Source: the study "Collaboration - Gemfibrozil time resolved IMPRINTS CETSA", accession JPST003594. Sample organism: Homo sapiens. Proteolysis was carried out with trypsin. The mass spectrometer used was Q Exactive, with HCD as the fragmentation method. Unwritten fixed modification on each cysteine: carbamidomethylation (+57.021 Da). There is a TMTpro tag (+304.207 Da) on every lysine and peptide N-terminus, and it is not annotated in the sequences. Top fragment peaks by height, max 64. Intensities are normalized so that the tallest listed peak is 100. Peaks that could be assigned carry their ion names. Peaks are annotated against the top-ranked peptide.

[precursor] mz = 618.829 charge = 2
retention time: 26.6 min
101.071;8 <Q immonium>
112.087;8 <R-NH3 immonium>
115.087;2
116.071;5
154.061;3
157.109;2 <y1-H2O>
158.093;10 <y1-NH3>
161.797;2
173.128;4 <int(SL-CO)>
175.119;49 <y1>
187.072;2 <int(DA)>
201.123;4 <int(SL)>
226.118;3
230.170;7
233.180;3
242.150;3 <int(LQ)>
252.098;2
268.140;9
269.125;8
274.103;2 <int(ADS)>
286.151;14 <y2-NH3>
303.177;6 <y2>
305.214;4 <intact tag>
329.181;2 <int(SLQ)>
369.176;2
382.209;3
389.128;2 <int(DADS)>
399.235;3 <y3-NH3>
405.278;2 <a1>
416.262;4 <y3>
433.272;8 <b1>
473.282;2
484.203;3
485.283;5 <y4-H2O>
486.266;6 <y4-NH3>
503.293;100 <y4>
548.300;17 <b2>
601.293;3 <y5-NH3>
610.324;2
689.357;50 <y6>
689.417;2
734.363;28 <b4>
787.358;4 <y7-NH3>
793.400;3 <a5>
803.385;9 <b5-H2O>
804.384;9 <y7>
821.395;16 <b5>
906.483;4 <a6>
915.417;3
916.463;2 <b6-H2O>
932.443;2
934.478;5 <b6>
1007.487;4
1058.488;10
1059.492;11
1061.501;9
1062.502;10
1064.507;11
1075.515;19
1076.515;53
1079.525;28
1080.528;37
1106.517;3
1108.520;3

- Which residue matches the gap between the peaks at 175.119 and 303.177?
  Spacing 128.058 -> glutamine (Q), residue mass 128.059.

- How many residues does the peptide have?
  It has 8 residues.

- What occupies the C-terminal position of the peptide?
  Arginine, written R.

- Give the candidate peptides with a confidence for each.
  QDADSLQR
Estimated confidence: 99%

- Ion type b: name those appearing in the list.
  b1, b2, b4, b5 and b6.

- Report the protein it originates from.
  Farnesyl pyrophosphate synthase (FDPS, P14324), residues 143 to 150.

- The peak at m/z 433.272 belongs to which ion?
  m/z: 433.272 | Ion: b1 | Description: the first residue (Q), charge 1+

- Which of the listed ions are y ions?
  y1, y2, y3, y4, y6 and y7.